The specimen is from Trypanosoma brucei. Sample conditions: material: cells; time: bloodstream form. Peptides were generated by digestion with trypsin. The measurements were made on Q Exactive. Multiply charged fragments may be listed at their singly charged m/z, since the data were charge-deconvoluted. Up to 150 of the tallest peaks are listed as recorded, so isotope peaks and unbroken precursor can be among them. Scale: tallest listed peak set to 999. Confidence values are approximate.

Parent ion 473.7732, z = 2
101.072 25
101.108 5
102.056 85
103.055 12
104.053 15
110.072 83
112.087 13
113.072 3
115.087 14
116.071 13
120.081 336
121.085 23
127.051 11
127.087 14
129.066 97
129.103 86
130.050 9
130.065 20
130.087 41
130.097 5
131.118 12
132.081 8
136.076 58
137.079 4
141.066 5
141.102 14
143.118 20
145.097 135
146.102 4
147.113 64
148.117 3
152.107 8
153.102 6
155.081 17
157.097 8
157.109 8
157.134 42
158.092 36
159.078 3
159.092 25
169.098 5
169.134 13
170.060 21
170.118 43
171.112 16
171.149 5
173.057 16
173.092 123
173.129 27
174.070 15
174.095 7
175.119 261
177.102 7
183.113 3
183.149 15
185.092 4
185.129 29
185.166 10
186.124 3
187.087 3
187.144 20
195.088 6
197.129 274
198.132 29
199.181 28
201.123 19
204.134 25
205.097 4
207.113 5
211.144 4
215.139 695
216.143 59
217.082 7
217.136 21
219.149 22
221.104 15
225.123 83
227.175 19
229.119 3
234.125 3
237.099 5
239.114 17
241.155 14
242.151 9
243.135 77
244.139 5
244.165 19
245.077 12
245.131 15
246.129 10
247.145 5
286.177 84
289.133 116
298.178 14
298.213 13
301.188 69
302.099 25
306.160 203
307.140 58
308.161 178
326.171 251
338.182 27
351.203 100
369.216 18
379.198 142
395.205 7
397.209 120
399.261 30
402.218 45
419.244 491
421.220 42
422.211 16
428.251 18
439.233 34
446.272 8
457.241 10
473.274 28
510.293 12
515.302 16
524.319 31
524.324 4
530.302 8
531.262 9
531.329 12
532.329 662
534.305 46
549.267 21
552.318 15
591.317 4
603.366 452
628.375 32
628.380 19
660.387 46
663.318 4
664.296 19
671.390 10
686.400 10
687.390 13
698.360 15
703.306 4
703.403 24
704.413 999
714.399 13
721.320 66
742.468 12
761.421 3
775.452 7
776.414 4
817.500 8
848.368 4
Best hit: EITALIMR
How sure: very strong
Next best: none
PTMs: none
Monoisotopic mass: 945.5317 Da
Mass error: +0.1 ppm
Intensity explained: 64%
Backbone bonds with an ion: 7 of 7
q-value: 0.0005
Protein match: U-box domain-containing protein (Tb03.25B21.20, Q57XK6)
Order not shown by the fragments: none
Identified fragments:
175.119: y1
306.160: y2
419.244: y3
532.329: y4
603.366: y5
704.413: y6
817.500: y7
243.135: b2
157.109: y1-H2O
158.092: y1-NH3
289.133: y2-NH3
402.218: y3-NH3
515.302: y4-NH3
686.400: y6-H2O
687.390: y6-NH3
225.123: b2-H2O
326.171: b3-H2O
397.209: b4-H2O
510.293: b5-H2O
102.056: a1
215.139: a2
145.097: int. TA-CO
155.081: int. TA-H2O
157.134: int. AL-CO
173.092: int. TA
185.129: int. AL
199.181: int. LI-CO
217.136: int. IM-CO
227.175: int. LI
245.131: int. IM
286.177: int. ITA
298.213: int. ALI
399.261: int. ITAL
104.053: M immonium
112.087: R-NH3 immonium
146.102: int. TA-CO isotope
174.095: int. TA isotope
216.143: a2 isotope
244.139: b2 isotope